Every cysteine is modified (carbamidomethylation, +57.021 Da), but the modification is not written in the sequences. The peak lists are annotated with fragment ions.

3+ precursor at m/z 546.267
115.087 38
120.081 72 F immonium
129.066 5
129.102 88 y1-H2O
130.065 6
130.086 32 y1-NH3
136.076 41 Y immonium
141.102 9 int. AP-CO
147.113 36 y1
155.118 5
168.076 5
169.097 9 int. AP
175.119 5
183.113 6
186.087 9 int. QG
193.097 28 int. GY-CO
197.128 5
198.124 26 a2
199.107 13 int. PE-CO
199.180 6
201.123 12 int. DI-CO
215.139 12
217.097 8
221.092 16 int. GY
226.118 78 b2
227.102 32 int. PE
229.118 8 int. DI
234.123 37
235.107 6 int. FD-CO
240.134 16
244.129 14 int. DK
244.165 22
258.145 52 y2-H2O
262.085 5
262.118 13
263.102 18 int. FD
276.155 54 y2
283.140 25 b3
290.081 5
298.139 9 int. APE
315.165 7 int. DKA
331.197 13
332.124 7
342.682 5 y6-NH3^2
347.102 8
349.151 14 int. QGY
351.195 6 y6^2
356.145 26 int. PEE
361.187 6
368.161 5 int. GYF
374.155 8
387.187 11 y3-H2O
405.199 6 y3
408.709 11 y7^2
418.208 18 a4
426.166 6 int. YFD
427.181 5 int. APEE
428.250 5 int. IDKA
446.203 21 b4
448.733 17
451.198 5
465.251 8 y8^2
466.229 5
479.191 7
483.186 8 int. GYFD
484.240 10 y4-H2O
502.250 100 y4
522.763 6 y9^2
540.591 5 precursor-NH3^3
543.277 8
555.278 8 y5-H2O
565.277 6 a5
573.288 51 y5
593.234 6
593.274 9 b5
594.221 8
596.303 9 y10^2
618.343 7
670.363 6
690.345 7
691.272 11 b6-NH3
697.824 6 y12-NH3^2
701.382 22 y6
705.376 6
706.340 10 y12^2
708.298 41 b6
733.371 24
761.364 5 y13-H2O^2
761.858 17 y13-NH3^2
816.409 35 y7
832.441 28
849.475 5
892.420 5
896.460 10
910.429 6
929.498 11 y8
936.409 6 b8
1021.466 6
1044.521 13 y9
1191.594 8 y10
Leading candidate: PQGYFDIDKAPEEK, firm
Modifications: none
Formula: C74H109N17O25
Calculated mass: 1635.7781 Da
Intensity explained: 75%
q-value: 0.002
Observed mass: 1635.779 Da
Residues the ladder does not order: P1-Q2

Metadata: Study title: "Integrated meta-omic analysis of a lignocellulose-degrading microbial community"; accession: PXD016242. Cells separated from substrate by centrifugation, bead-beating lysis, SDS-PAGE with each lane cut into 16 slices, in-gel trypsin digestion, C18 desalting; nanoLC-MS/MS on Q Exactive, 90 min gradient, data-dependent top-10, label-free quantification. The sample: organism: SEM1b microbial consortium (Ruminiclostridium thermocellum, Coprothermobacter proteolyticus, Methanothermobacter thermautotrophicus and others); material: cells from culture; medium: spruce cellulose medium; time: 13 h. The protease here was trypsin. Instrument used: Q Exactive. Fragmentation used: HCD.